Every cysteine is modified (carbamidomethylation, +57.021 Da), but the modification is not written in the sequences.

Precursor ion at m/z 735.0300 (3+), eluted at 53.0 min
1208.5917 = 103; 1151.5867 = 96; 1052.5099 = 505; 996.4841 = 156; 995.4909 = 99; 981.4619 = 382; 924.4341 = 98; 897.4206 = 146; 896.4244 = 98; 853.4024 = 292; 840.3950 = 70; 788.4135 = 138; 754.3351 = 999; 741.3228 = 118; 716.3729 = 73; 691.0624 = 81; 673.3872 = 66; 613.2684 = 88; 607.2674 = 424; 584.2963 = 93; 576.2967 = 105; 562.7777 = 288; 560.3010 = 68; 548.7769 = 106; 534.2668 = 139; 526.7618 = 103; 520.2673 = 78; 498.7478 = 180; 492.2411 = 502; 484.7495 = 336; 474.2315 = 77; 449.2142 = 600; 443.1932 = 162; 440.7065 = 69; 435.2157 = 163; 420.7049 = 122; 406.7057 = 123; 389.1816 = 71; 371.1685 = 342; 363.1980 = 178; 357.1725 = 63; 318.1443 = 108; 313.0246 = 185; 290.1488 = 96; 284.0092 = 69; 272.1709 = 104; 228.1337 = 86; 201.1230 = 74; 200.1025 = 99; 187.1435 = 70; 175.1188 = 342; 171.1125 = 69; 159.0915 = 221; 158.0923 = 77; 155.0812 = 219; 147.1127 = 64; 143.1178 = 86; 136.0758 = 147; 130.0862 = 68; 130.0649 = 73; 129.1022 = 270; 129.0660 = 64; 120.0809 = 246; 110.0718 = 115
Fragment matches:
ion	m/z
y1	175.1188
y3	363.1980
y4	492.2411
y5	607.2674
y6	754.3351
y7	853.4024
y8	924.4341
y9	981.4619
y12	1208.5917
b8	896.4244
b9	995.4909
b10	1052.5099
b10++	526.7618
b11	1151.5867
b11++	576.2967
y1-NH3	158.0923
y4-H2O	474.2315
b15-H2O++	716.3729
int. AG	129.0660
int. VA-CO	143.1178
int. PG	155.0812
int. VA	171.1125
int. AGA	200.1025
int. QV	228.1337
int. PGY	318.1443
int. PGYA	389.1816
int. PGYASH	613.2684
imm. H	110.0718
imm. F	120.0809
imm. Y	136.0758
Leading candidate: [+42.0106]-LPGYASHQVGVAGAVFDESTR
ID confidence: near certain, 99%
Molecular formula: C97H147N27O32; Precursor error: -1.1 ppm; Share of listed intensity explained: 54%; Bonds covered: 12 of 20; Source protein: Nucleoside diphosphate-linked moiety X motif 6 (NUDT6, P53370); Position in protein: 136-156; Species: Homo sapiens; Order taken from the database: L1-Q8, S19-T20

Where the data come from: The sample was taken from Homo sapiens. Enzymatic digestion was performed using trypsin. The technique used to fragment the peptides was HCD.